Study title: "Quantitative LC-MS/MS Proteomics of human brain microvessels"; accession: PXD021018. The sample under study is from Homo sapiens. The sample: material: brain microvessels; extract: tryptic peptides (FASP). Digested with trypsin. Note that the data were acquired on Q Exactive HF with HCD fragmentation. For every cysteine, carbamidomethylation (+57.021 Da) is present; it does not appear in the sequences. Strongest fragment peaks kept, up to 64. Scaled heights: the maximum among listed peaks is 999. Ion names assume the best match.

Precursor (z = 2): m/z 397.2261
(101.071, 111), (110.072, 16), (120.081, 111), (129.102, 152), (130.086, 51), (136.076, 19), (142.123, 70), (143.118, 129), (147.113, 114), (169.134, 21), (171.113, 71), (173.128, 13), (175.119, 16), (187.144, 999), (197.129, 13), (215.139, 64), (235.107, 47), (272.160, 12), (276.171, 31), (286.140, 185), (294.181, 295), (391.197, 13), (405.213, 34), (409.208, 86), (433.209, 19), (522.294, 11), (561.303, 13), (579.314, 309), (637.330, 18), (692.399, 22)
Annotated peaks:
| m/z | ion |
|---|---|
| 147.113 | y1 |
| 294.181 | y2 |
| 409.208 | y3 |
| 522.294 | y4 |
| 579.314 | y5 |
| 692.399 | y6 |
| 215.139 | b2 |
| 272.160 | b3 |
| 129.102 | y1-H2O |
| 130.086 | y1-NH3 |
| 276.171 | y2-H2O |
| 391.197 | y3-H2O |
| 561.303 | y5-H2O |
| 197.129 | b2-H2O |
| 187.144 | a2 |
| 143.118 | int. IG-CO |
| 171.113 | int. IG |
| 286.140 | int. GID |
| 433.209 | int. GIDF |
| 120.081 | imm(F) |
Candidate sequences: {"TIGIDFK": "confident, 99%"}
Mods: none | Formula: C37H60N8O11 | Calculated monoisotopic mass: 792.4382 Da | Mass error: -0.6 ppm | Backbone bonds with an ion: 6 of 6 | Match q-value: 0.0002 | Specificity: one end was not made by the enzyme | Residues whose order the peaks leave open: none